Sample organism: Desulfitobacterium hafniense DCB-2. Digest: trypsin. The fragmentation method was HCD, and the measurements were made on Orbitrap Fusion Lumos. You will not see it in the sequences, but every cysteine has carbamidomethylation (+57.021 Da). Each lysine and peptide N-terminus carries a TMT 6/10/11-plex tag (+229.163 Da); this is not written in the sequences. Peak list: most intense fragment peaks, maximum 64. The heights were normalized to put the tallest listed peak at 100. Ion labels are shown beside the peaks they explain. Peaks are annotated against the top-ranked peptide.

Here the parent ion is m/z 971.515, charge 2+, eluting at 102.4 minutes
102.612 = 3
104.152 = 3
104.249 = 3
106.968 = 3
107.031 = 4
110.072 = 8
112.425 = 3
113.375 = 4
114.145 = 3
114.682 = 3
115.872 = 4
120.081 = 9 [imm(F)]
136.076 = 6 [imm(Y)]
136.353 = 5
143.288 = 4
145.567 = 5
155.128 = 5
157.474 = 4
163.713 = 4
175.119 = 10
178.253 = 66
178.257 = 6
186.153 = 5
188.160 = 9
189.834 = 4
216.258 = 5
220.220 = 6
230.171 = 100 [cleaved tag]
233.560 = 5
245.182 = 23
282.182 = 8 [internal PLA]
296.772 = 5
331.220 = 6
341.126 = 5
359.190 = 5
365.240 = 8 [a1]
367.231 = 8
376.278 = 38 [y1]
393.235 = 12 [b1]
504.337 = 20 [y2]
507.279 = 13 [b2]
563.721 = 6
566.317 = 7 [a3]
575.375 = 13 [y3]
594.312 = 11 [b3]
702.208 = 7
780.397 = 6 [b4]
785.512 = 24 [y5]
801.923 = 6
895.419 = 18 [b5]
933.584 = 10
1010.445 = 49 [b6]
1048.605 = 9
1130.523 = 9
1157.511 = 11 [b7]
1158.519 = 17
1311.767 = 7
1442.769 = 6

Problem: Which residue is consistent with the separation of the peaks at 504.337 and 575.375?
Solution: The separation is 71.038, consistent with alanine (A) at residue mass 71.037.

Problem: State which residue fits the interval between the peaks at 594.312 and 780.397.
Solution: The spacing of 186.085 matches tryptophan (W), whose residue mass is 186.079.

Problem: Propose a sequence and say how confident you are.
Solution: YNSWDDFPLAQK
Probability correct: 0.99

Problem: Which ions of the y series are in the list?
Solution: y1, y2, y3 and y5.

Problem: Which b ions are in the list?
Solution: b1, b2, b3, b4, b5, b6 and b7.

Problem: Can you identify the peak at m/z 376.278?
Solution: The m/z 376.278 peak is y1, meaning the last residue (K), charge 1+.